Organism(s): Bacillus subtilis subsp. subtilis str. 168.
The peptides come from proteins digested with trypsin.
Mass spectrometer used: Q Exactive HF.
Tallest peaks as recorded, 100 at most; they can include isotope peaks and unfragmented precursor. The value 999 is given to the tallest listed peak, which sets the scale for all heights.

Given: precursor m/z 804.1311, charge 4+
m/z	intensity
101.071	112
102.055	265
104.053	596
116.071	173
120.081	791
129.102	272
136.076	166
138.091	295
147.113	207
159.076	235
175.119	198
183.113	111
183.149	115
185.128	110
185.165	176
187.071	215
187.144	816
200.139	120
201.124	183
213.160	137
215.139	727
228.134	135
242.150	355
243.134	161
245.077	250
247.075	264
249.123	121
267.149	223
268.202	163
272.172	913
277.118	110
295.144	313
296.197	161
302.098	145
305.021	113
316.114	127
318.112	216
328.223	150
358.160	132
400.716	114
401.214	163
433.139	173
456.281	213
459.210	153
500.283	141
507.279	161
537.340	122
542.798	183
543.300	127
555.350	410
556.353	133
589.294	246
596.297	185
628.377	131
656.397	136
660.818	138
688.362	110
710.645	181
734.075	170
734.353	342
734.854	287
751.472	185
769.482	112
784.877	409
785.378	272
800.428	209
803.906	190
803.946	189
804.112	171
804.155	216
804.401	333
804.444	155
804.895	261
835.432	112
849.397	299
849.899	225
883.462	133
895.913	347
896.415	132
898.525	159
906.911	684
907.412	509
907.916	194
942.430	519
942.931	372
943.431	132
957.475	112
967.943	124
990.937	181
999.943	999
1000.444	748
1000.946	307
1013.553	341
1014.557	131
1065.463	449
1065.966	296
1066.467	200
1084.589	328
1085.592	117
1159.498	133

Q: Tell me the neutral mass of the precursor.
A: A neutral mass of 3212.495 Da follows from (m/z − 1.00728) × 4.

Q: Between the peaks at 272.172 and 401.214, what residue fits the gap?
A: Gap 129.042: glutamate (E), residue mass 129.043.

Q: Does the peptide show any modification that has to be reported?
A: Yes, namely oxidation on M21.

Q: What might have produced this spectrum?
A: TLLQVTLEDAMDADETFEMLM(ox)GDKVEPR (probable, 90%); else TLLQVTLEDAMDADETFEM(ox)LMGDKVEPR (unlikely, 5%)

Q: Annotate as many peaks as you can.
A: 999.943 [y17^2], 272.172 [y2], 187.144 [a2], 120.081 [F immonium], 1000.444 [y17^2 isotope], 215.139 [b2], 906.911 [y15^2], 104.053 [M immonium], 942.430 [y16^2], 907.412 [y15^2 isotope], 1065.463 [y18^2], 555.350 [b5], 784.877 [y13^2], 942.931 [y16^2 isotope], 242.150 [int LQ], 734.353 [y12^2], 1013.553 [b9], 1084.589 [b10], 1000.946 [y17^2 2nd isotope], 849.397 [y14^2], 1065.966 [y18^2 isotope], 734.854 [y12^2 isotope], 785.378 [y13^2 isotope], 102.055 [E immonium], 247.075 [int MD], 245.077 [int ED], 159.076 [int DA-28], 849.899 [y14^2 isotope], 318.112 [int DAM], 187.071 [int DA], 456.281 [b4], 800.428 [y7], 1066.467 [y18^2 2nd isotope], 175.119 [y1], 907.916 [y15^2 2nd isotope], 751.472 [b7-18], 596.297 [y10^2], 201.124 [int VT], 710.645 [y18^3], 990.937 [y17-18^2], 433.139 [int DAMD], 401.214 [y3], 243.134 [int LE], 898.525 [b8], 459.210 [int TLED], 328.223 [b3], 302.098 [int DAD], 500.283 [y4], 660.818 [y11^2], 656.397 [b6], 228.134 [int QV], 556.353 [b5 isotope], 883.462 [y8-64], 358.160 [int LED], 943.431 [y16^2 2nd isotope], 628.377 [y5], 1014.557 [b9 isotope], 316.114 [int EDA], 967.943 [y17-64^2], 537.340 [b5-18], 249.123 [int TF], 200.139 [int QV-28], 1085.592 [b10 isotope], 400.716 [y7^2], 769.482 [b7], 101.071 [Q immonium], 183.113 [int VT-18], 277.118 [int FE]

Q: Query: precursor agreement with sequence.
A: With a calculated m/z of 804.1305, the error comes to +0.8 ppm.

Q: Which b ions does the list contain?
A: b2, b3, b4, b5, b6, b7, b8, b9 and b10.

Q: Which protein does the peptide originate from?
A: DNA gyrase subunit B (gyrB, P05652), residues 595 to 622.

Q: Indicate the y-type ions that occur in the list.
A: y1, y2, y3, y4, y5, y7, y10, y11, y12, y13, y14, y15, y16, y17 and y18.